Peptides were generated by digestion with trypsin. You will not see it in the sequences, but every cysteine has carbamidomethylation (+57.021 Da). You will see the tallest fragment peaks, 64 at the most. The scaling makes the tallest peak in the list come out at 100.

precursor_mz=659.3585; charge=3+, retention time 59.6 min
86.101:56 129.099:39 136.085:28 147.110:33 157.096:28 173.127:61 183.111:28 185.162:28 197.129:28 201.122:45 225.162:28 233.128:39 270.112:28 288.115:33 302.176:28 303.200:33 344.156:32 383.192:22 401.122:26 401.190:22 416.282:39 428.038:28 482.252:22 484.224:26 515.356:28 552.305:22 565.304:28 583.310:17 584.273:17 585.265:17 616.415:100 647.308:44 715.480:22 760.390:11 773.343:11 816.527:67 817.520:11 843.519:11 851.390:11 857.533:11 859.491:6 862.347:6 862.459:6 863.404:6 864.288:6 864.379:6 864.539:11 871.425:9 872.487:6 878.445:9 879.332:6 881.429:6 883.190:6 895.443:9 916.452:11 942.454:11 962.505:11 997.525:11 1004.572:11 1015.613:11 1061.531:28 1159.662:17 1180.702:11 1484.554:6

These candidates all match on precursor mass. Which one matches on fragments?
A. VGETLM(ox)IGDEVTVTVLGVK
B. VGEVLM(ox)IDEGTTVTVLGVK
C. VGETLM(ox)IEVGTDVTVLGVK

Choice A, VGETLM(ox)IGDEVTVTVLGVK. Matched b and y ion counts: 11 for A, 9 for B and 9 for C.

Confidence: confident
Explained peaks:
147.110 → y1 +K
303.200 → y3 +GV
416.282 → y4 +L
515.356 → y5 +V
616.415 → y6 +T
715.480 → y7 +V
816.527 → y8 +T
1159.662 → y11 +DEV
157.096 → b2 +VG
647.308 → b6
760.390 → b7 +I
482.252 → b5-H2O
583.310 → b6-CH4SO
129.099 → a2
270.112 → internal GET-H2O
288.115 → internal GET
302.176 → internal TVT
817.520 → y8 iso1